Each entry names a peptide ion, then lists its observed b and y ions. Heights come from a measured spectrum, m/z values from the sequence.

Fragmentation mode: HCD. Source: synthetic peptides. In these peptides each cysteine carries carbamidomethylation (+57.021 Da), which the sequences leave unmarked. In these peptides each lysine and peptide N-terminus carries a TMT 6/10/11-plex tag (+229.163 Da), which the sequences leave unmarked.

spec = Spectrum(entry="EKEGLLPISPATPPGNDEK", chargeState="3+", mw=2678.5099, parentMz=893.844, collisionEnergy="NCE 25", mass=[376.28, 423.26, 444.73, 493.26, 505.32, 508.31, 543.79, 564.86, 613.38, 620.35, 627.83, 669.92, 671.35, 713.44, 734.39, 761.97, 776.41, 791.41, 797.48, 832.96, 845.51, 848.01, 896.53, 985.52, 1015.62, 1086.56, 1088.11, 1128.70, 1157.60, 1254.65, 1338.84, 1341.68, 1425.87, 1551.82, 1593.96, 1695.01], y=[3, 2, 3, 100, 6, 5, 10, 35, 6, 2, 32, 32, 11, 64, 1, 1, 18, 3, 23, 2, 1, 87, 2, 83, 4, 9, 2, 27, 4, 26, 9, 9, 14, 6, 2, 12], assignment=["y1", "b3^2", "y6^2", "y7^2", "y2", "b5^2", "y8^2", "b6^2", "b7^2", "y3", "y10^2", "b8^2", "y11^2", "b9^2", "y4", "b10^2", "y13^2", "y5", "b11^2", "y14^2", "b3", "b12^2", "b13^2", "y7", "b5", "y8", "b17^2", "b6", "y9", "y10", "b8", "y11", "b9", "y13", "b11", "b12"])

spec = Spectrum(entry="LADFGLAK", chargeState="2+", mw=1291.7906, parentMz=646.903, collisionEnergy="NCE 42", mass=[343.25, 376.28, 414.29, 447.31, 529.32, 560.40, 617.42, 676.39, 733.41, 764.49, 846.49, 879.51, 950.55], y=[100, 94, 31, 47, 100, 13, 24, 16, 27, 22, 13, 13, 8], assignment=["b1", "y1", "b2", "y2", "b3", "y3", "y4", "b4", "b5", "y5", "b6", "y6", "y7"])

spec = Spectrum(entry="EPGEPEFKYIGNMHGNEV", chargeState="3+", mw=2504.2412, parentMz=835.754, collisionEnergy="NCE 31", mass=[247.13, 359.21, 555.25, 642.33, 686.88, 739.38, 768.41, 819.42, 824.95, 853.46, 857.36, 868.42, 910.49, 932.47, 976.01, 1015.49, 1044.53, 1073.05, 1074.03, 1133.50], y=[4, 63, 35, 38, 39, 4, 45, 11, 56, 20, 15, 10, 100, 13, 98, 10, 15, 7, 26, 4], assignment=["y2", "b1", "y5", "b4", "b8^2", "b5", "b9^2", "y12^2", "b10^2", "b11^2", "y8", "b6", "b12^2", "y14^2", "b13^2", "b7", "b14^2", "b15^2", "y17^2", "y10"])

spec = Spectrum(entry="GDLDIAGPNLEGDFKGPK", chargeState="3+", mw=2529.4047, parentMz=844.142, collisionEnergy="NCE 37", mass=[287.19, 376.28, 402.22, 444.31, 473.33, 515.30, 517.84, 530.35, 575.36, 603.87, 630.33, 668.39, 724.93, 743.41, 781.95, 814.45, 830.48, 858.99, 871.47, 887.61, 894.51, 951.05, 1001.04, 1008.56, 1029.55, 1034.68, 1065.10, 1082.57, 1149.70, 1195.65, 1206.72, 1324.69, 1335.77, 1496.74], y=[5, 11, 48, 10, 25, 11, 75, 40, 5, 22, 100, 6, 5, 29, 1, 33, 10, 14, 23, 5, 8, 6, 4, 1, 2, 6, 2, 5, 1, 1, 7, 2, 4, 2], assignment=["b1", "y1", "b2", "y4^2", "y2", "b3", "y5^2", "y3", "y6^2", "y7^2", "b4", "y8^2", "y9^2", "b5", "y10^2", "b6", "y11^2", "y12^2", "b7", "y4", "y13^2", "y14^2", "b15^2", "y15^2", "b16^2", "y5", "y16^2", "b9", "y6", "b10", "y7", "b11", "y8", "b13"])

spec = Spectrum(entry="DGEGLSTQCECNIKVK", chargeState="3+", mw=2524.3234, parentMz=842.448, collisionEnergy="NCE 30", mass=[345.20, 376.28, 402.22, 416.80, 473.35, 475.34, 530.37, 531.26, 588.28, 610.38, 674.90, 701.37, 754.92, 788.40, 818.95, 832.60, 869.47, 889.45, 912.99, 945.69, 969.53, 998.04, 1017.51, 1026.00, 1059.73, 1075.53, 1091.07, 1219.76, 1306.58, 1348.80, 1466.61, 1508.83, 1580.65, 1693.74], y=[65, 100, 11, 23, 25, 51, 19, 46, 29, 39, 9, 43, 18, 31, 12, 48, 15, 17, 27, 11, 5, 23, 20, 28, 11, 19, 24, 9, 11, 4, 4, 5, 7, 3], assignment=["b1", "y1", "b2", "y3^2", "y4^2", "y2", "y5^2", "b3", "b4", "y6^2", "y7^2", "b5", "y8^2", "b6", "y9^2", "y3", "y10^2", "b7", "y11^2", "y4", "y12^2", "y13^2", "b8", "b14^2", "y5", "b15^2", "y15^2", "y6", "b10", "y7", "b11", "y8", "b12", "b13"])

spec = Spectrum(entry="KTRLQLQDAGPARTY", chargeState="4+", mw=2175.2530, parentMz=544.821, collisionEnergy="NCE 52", mass=[182.08, 282.20, 283.13, 294.22, 304.16, 344.74, 362.58, 400.27, 422.79, 439.23, 442.96, 479.33, 481.30, 510.27, 543.36, 587.43, 599.91, 607.32, 664.34, 721.45, 735.38, 850.41, 957.66], y=[63, 53, 27, 35, 10, 27, 24, 88, 16, 18, 10, 100, 78, 78, 39, 14, 10, 39, 47, 35, 69, 18, 8], assignment=["y1", "b3^3", "y2", "b1^2", "y5^2", "b2^2", "b5^3", "b6^3", "b3^2", "y3", "b7^3", "b4^2", "b8^3", "y4", "b5^2", "b1", "b6^2", "y5", "y6", "b8^2", "y7", "y8", "b4"])

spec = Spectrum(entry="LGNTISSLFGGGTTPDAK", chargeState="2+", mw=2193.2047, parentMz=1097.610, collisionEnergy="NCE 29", mass=[343.25, 376.28, 400.28, 447.31, 514.32, 615.37, 659.39, 728.45, 760.44, 815.48, 861.49, 902.51, 918.51, 975.53, 1015.60, 1032.55, 1162.67, 1179.62, 1219.69, 1276.71, 1292.70, 1333.73, 1379.74, 1434.78, 1466.77, 1535.83, 1579.85, 1747.91, 1818.94, 1851.96], y=[23, 34, 7, 100, 10, 19, 59, 24, 15, 14, 8, 17, 5, 10, 26, 40, 24, 29, 10, 7, 9, 4, 10, 11, 26, 20, 7, 31, 5, 10], assignment=["b1", "y1", "b2", "y2", "b3", "b4", "y4", "b5", "y5", "b6", "y6", "b7", "y7", "y8", "b8", "y9", "b9", "y10", "b10", "b11", "y11", "b12", "y12", "b13", "y13", "b14", "y14", "b16", "b17", "y17"])

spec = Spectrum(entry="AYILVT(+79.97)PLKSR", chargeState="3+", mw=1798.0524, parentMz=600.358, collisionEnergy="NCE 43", mass=[175.12, 262.15, 301.21, 310.21, 366.75, 415.28, 464.27, 577.35, 619.41, 690.44, 732.49, 829.55], y=[33, 7, 56, 6, 3, 100, 99, 92, 6, 45, 3, 16], assignment=["y1", "y2", "b1", "y3^2", "y4^2", "y5^2", "b2", "b3", "y3", "b4", "y4", "y5"])

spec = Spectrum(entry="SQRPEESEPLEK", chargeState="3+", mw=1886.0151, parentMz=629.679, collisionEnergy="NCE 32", mass=[301.18, 317.20, 358.23, 376.28, 414.23, 478.75, 505.32, 522.27, 586.79, 601.36, 618.40, 635.32, 643.84, 691.86, 715.46, 721.89, 756.38, 785.92, 844.50, 931.53, 956.50, 1060.57, 1172.57, 1286.67], y=[18, 4, 38, 30, 20, 22, 25, 14, 100, 3, 12, 13, 3, 10, 86, 3, 23, 3, 5, 11, 5, 7, 14, 7], assignment=["b3^2", "b1", "y4^2", "y1", "b5^2", "b6^2", "y2", "b7^2", "b8^2", "b3", "y3", "b9^2", "y9^2", "b10^2", "y4", "y10^2", "b11^2", "y11^2", "y5", "y6", "b6", "y7", "b8", "y9"])